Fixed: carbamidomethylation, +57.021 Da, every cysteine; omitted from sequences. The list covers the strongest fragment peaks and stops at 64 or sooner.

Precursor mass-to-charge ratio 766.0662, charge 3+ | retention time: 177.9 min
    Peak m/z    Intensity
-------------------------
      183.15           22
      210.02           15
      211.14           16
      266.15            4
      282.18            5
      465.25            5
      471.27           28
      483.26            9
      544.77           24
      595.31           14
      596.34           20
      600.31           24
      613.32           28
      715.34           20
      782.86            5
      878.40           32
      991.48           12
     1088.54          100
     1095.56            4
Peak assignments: 183.15 -> int(PI-28) | 211.14 -> int(PI) | 282.18 -> int(PIA) | 471.27 -> y4 | 483.26 -> int(PIASN) | 544.77 -> y9^2+ | 595.31 -> b6-18 | 596.34 -> int(PIASNL) | 600.31 -> y5 | 613.32 -> b6 | 715.34 -> y6 | 878.40 -> y7 | 991.48 -> y8 | 1088.54 -> y9 | 1095.56 -> b11
Peptide matches:
- LTDPSVPIASNLPLYDEPAQR	high, 90%
Theoretical neutral mass: 2295.1747 Da
Mass error: +0.9 ppm
Bond coverage: 8 of 20
Protein match: Electron transfer flavoprotein-ubiquinone oxidoreductase (PP_4203, Q88F95)
Stretches of unproven order: L1-V6, P7-N11, P18-R21

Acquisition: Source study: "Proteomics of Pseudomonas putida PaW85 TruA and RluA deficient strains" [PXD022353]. The sample derives from Pseudomonas putida KT2440. Sample conditions: strain: PaW85 (KT2440 isogenic); material: whole cells; genotype: truA deletion; medium: M9 glucose + casamino acids; time: mid-log phase. Protease for the digest: trypsin. Recorded on LTQ Orbitrap XL.